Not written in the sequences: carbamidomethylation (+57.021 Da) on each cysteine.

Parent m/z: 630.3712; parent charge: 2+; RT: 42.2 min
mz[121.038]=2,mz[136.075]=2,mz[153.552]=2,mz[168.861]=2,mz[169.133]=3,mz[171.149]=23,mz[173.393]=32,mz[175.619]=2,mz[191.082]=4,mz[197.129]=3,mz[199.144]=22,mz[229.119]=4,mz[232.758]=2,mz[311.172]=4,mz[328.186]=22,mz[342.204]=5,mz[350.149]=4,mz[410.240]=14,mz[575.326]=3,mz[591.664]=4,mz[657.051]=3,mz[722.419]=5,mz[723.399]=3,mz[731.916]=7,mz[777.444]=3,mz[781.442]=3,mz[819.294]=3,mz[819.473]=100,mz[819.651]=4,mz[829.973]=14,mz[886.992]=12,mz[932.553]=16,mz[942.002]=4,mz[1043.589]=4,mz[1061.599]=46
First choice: VVELPSTFVLR
Certainty: strong, 90%
PTMs: none
Molecular formula: C59H98N14O16
Theoretical neutral mass: 1258.7285 Da
Error: -0.5 ppm
Bond coverage: 4 of 10
Protein: Antibiotic biosynthesis monooxygenase (FEAC_25900, A0A0D8FQZ0)
Precursor neutral mass: 1258.728 Da
Marked peaks:
mz[121.038]=2 [?],mz[136.075]=2 [?],mz[153.552]=2 [?],mz[168.861]=2 [?],mz[169.133]=3 [?],mz[171.149]=23 [a2],mz[173.393]=32 [?],mz[175.619]=2 [?],mz[191.082]=4 [?],mz[197.129]=3 [?],mz[199.144]=22 [b2],mz[229.119]=4 [internal-VE],mz[232.758]=2 [?],mz[311.172]=4 [?],mz[328.186]=22 [b3],mz[342.204]=5 [internal-VEL],mz[350.149]=4 [?],mz[410.240]=14 [y7++],mz[575.326]=3 [?],mz[591.664]=4 [?],mz[657.051]=3 [?],mz[722.419]=5 [y6],mz[723.399]=3 [?],mz[731.916]=7 [?],mz[777.444]=3 [?],mz[781.442]=3 [?],mz[819.294]=3 [?],mz[819.473]=100 [y7],mz[819.651]=4 [?],mz[829.973]=14 [?],mz[886.992]=12 [?],mz[932.553]=16 [y8],mz[942.002]=4 [?],mz[1043.589]=4 [y9-H2O],mz[1061.599]=46 [y9]

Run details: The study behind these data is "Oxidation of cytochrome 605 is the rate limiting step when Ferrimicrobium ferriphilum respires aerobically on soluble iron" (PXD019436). Taxon: Ferrimicrobium acidiphilum DSM 19497. The study asks which respiratory proteins let the acidophilic actinobacterium Ferrimicrobium acidiphilum oxidise extracellular ferrous iron, combining in situ absorbance kinetics on intact cells with genomic and proteomic analysis. For the proteome, a single cell pellet was digested and fractionated offline into 12 fractions, each analysed by LC-MS/MS. Proteins were proteolysed with trypsin. Run on Orbitrap Fusion, fragmented with HCD.